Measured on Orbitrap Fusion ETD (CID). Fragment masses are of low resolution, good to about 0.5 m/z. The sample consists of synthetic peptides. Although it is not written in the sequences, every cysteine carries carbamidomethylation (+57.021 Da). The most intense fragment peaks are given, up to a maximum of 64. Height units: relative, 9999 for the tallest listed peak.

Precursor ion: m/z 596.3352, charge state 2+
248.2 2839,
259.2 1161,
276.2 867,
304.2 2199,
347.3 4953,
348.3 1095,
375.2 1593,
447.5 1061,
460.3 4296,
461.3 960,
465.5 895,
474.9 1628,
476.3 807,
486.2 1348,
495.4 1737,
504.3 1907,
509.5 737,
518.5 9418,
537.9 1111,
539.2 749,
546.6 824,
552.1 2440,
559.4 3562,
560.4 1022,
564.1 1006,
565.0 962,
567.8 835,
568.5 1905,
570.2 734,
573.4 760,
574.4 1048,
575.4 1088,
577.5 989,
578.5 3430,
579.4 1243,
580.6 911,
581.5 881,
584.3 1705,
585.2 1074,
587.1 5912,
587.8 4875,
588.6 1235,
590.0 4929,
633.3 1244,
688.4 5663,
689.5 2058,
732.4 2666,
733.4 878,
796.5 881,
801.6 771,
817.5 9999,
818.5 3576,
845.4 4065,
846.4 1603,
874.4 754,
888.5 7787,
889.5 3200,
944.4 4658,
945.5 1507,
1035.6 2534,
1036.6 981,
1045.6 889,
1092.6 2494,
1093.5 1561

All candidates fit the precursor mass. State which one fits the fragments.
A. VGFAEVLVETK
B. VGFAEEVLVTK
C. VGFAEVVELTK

VGFAEEVLVTK (B). Count the b and y ions that match: 14 for A, 19 for B and 13 for C.

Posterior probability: 99%
Identified fragments:
mz,ion
248.2,y2
347.3,y3
460.3,y4
559.4,y5
688.4,y6
817.5,y7
888.5,y8
1035.6,y9
518.5,y9(2+)
1092.6,y10
304.2,b3
375.2,b4
504.3,b5
633.3,b6
732.4,b7
845.4,b8
944.4,b9
1045.6,b10
509.5,y9-18(2+)
486.2,b5-18
276.2,a3
476.3,a5
587.1,p-18(2+)
461.3,y4 13C
560.4,y5 13C
689.5,y6 13C
733.4,b7 13C
818.5,y7 13C
846.4,b8 13C
889.5,y8 13C
945.5,b9 13C
1036.6,y9 13C
1093.5,y10 13C